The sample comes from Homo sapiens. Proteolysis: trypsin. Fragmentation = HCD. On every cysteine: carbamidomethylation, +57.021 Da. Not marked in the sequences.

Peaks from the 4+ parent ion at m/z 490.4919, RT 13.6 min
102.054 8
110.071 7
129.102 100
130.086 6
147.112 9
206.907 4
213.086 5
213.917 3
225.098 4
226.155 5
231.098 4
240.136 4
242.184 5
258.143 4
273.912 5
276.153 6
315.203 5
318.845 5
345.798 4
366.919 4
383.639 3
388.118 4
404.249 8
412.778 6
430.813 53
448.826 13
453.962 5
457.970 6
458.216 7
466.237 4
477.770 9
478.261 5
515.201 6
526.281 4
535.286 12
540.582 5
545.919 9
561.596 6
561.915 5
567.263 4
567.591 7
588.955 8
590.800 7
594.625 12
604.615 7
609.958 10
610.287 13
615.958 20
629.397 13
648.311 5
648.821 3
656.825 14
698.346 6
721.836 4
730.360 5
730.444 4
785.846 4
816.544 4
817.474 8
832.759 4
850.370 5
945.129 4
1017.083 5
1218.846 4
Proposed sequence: IKEEM[+15.9949]NEDHSTPKKEK
Estimated probability: 99%
Modified residues: oxidation on M5
Molecular formula: C81H135N23O31S
Mass error: -1.5 ppm
Share of listed intensity explained: 49%
Bonds covered: 11 of 15
From protein: Serine/threonine-protein kinase TAO3 (TAOK3, Q9H2K8)
Species: Homo sapiens
Labelled peaks:
102.054 8 E immonium
110.071 7 H immonium
129.102 100 y(1)-H2O
130.086 6 y(1)-NH3
147.112 9 y(1)
206.907 4 unknown
213.086 5 unknown
213.917 3 unknown
225.098 4 unknown
226.155 5 unknown
231.098 4 unknown
240.136 4 unknown
242.184 5 b(2)
258.143 4 y(2)-H2O
273.912 5 unknown
276.153 6 y(2)
315.203 5 y(5)++
318.845 5 y(8)+++
345.798 4 unknown
366.919 4 unknown
383.639 3 unknown
388.118 4 unknown
404.249 8 y(3)
412.778 6 unknown
430.813 53 unknown
448.826 13 unknown
453.962 5 unknown
457.970 6 unknown
458.216 7 unknown
466.237 4 unknown
477.770 9 y(8)++
478.261 5 unknown
515.201 6 unknown
526.281 4 y(9)-H2O++
535.286 12 y(9)++
540.582 5 unknown
545.919 9 unknown
561.596 6 unknown
561.915 5 unknown
567.263 4 unknown
567.591 7 unknown
588.955 8 unknown
590.800 7 y(10)-H2O++
594.625 12 unknown
604.615 7 unknown
609.958 10 unknown
610.287 13 unknown
615.958 20 y(15)+++
629.397 13 y(5)
648.311 5 y(11)-NH3++
648.821 3 unknown
656.825 14 y(11)++
698.346 6 unknown
721.836 4 y(12)-NH3++
730.360 5 unknown
730.444 4 y(6)
785.846 4 unknown
816.544 4 unknown
817.474 8 y(7)
832.759 4 unknown
850.370 5 y(14)-H2O++
945.129 4 unknown
1017.083 5 unknown
1218.846 4 unknown